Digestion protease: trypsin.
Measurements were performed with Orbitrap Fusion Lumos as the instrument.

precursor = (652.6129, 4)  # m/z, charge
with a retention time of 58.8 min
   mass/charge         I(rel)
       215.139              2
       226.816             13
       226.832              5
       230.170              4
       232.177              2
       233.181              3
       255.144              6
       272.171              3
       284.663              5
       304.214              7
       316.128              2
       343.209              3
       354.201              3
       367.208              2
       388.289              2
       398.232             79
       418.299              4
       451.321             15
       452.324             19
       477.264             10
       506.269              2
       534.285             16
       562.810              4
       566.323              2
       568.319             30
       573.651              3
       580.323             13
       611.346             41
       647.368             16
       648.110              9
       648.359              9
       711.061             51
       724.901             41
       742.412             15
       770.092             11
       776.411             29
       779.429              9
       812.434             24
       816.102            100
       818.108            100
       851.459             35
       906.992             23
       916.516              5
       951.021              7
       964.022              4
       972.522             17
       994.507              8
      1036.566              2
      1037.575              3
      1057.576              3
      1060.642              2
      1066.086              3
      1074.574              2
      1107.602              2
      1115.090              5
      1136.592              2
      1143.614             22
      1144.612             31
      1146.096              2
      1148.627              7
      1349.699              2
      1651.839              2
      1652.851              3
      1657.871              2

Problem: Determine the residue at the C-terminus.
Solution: The residue is arginine (R).

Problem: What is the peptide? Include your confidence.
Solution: [+304.2071]-GN[+0.9840]GIELGGRPINISEARPQAPR (0.98)

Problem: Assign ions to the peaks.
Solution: 255.14 y2-NH3, 272.17 y2, 284.66 y5^2, 343.21 y3, 354.20 y6-NH3^2, 398.23 y7^2, 477.26 b2, 506.27 y9^2, 534.29 b3, 562.81 y10^2, 568.32 y5, 573.65 y16^3, 580.32 b9^2, 611.35 y17^3, 647.37 b4, 648.11 p-H2O^4, 648.36 p-NH3^4, 711.06 y20^3, 724.90 y13^2, 742.41 b12^2, 776.41 b5, 779.43 b20^3, 851.46 y16-NH3^2, 906.99 b15^2, 916.52 y17^2, 972.52 y18-NH3^2, 994.51 y9-NH3, 1037.58 y19^2, 1057.58 y20-NH3^2, 1066.09 y20^2, 1115.09 y21-NH3^2

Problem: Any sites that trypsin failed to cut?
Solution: None.